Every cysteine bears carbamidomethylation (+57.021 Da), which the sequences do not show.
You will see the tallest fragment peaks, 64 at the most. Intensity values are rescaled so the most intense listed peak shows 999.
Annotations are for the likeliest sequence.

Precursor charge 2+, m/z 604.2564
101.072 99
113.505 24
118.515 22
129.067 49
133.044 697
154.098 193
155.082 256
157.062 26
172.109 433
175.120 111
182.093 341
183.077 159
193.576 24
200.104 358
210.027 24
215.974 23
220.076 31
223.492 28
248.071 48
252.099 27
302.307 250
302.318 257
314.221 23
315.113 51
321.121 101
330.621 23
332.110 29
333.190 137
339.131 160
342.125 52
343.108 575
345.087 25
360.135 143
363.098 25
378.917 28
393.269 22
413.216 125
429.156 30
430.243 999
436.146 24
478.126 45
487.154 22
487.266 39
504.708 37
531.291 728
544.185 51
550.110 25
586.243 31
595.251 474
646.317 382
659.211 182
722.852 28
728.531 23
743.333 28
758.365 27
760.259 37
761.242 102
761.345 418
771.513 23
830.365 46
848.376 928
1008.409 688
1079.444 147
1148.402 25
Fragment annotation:
mz,ion
175.120,y1+ +R
333.190,y3+ +GT
430.243,y4+ +P
531.291,y5+ +T
646.317,y6+ +D
761.345,y7+ +D
848.376,y8+ +S
1008.409,y9+ +C
504.708,y9++
1079.444,y10+ +A
200.104,b2+ +QA
360.135,b3+ +C
413.216,y4-NH3+
743.333,y7-H2O+
830.365,y8-H2O+
182.093,b2-H2O+
183.077,b2-NH3+
342.125,b3-H2O+
343.108,b3-NH3+
429.156,b4-H2O+
544.185,b5-H2O+
659.211,b6-H2O+
760.259,b7-H2O+
761.242,b7-NH3+
101.072,a1+
172.109,a2+
595.251,precursor-H2O++
155.082,PG internal
220.076,CS-CO internal
248.071,CS internal
332.110,DDT internal
345.087,CSD-H2O internal
363.098,CSD internal
478.126,CSDD internal
133.044,Imm-C(cam)
Match: QACSDDTPGTR
Certainty: almost certain, 99%
PTMs: only the fixed ones; Formula: C45H74N16O21S; Matched intensity: 85%; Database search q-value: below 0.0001; Organism: Bos taurus

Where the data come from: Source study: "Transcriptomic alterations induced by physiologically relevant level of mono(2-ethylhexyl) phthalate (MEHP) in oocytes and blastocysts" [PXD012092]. In terms of species, the sample is from Bos taurus. Conditions of this sample: material: in vitro matured oocytes (pool of 200). The proteins had been digested by trypsin. Note that the instrument was Q Exactive.